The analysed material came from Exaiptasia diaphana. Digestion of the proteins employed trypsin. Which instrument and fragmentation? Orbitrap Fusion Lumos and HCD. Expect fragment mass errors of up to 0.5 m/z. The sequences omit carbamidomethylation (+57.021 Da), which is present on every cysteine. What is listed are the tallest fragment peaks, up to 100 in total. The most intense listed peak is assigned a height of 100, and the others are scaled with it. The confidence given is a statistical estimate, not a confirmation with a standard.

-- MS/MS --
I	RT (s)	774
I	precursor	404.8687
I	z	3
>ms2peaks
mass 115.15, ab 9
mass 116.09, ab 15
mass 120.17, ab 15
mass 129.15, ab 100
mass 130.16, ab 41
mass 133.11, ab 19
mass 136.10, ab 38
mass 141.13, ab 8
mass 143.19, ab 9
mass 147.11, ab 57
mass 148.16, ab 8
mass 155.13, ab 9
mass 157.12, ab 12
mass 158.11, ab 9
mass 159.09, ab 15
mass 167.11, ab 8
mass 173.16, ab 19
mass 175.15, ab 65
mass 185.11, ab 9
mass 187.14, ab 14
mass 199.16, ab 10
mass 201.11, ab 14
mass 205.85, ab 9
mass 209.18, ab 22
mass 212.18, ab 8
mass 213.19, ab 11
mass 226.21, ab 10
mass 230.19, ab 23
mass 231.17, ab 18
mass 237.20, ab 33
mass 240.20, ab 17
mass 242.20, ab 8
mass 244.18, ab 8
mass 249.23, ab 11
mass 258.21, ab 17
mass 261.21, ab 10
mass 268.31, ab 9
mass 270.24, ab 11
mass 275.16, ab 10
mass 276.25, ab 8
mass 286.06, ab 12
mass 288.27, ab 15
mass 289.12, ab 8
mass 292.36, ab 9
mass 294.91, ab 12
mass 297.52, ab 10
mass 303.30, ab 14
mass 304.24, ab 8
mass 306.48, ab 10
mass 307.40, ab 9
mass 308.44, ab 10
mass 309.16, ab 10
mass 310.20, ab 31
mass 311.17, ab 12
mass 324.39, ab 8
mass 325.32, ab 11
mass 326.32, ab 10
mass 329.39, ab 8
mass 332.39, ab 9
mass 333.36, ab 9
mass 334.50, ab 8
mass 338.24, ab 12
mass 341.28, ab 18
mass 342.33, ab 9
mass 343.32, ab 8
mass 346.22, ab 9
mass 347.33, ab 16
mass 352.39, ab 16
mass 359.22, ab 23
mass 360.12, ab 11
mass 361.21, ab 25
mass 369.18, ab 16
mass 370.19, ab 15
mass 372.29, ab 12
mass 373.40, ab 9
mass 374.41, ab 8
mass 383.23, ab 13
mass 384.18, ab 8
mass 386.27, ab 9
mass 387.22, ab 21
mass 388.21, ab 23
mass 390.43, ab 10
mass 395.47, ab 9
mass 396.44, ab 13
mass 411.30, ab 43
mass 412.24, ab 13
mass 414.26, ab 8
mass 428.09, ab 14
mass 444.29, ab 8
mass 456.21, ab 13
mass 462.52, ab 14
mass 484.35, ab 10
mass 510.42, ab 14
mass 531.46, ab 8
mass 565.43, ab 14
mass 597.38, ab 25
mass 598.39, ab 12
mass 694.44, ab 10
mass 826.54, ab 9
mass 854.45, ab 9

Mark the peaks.
mz,ion
147.11,y1
310.20,y2
411.30,y3
597.38,y5
854.45,y7
230.19,b2
359.22,b3
456.21,b4
352.39,b6 2+
129.15,y1-H2O
212.18,b2-H2O
213.19,b2-NH3
136.10,imm Y
412.24,y3 isotope
598.39,y5 isotope

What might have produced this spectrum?
TKEPCSVTYK
Probability: 0.99

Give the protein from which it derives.
WSC domain-containing protein (A0A913XL14), residues 25 to 34.

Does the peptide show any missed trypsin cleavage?
1, on the C-terminal side of K2.